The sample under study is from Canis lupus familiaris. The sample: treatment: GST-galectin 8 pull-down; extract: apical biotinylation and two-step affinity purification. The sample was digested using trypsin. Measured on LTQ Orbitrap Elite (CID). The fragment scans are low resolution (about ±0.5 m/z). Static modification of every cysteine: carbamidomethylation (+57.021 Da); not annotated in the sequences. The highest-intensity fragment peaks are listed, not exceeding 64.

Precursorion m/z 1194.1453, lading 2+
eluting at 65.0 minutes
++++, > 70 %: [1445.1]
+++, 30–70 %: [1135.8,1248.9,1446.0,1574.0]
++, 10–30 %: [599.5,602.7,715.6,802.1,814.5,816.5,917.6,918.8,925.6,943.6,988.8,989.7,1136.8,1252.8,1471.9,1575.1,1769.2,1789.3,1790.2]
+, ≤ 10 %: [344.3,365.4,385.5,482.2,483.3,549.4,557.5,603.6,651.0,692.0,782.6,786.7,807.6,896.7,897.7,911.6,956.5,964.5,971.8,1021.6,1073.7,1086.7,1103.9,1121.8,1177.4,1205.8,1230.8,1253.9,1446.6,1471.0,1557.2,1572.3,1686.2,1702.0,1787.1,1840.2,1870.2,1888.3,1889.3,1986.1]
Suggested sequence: EITGVVSQEPVLFATTIAENIR
Chance of being right: 99%
Elemental formula: C106H175N27O35 | Matched intensity: 77% | Cleavages seen: 14 of 21 | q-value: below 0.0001 | Observed mass: 2386.276 Da | Order not fixed by the main ion series: E1-T3, G4-V5, P10-V11, A18-E19, N20-R22
Explained peaks:
y5	602.7
y6	715.6
y7	816.5
y8	917.6
y9	988.8
y10	1135.8
y11	1248.9
y13	1445.1
y14	1574.0
y15	1702.0
y16	1789.3
y17	1888.3
b3	344.3
b6	599.5
b8	814.5
b9	943.6
b12	1252.8
b14	1471.0
b19	1986.1
y3-NH3	385.5
y9-NH3	971.8
y11-H2O	1230.8
y14-NH3	1557.2
y17-H2O	1870.2
b5-H2O	482.2
b9-H2O	925.6
b11-H2O	1121.8
b17-NH3	1769.2
b18-NH3	1840.2
a8	786.7
y5 iso1	603.6
y8 iso1	918.8
y10 iso1	1136.8
b12 iso1	1253.9
y13 iso1	1446.0
y14 iso1	1575.1
y16 iso1	1790.2
y17 iso1	1889.3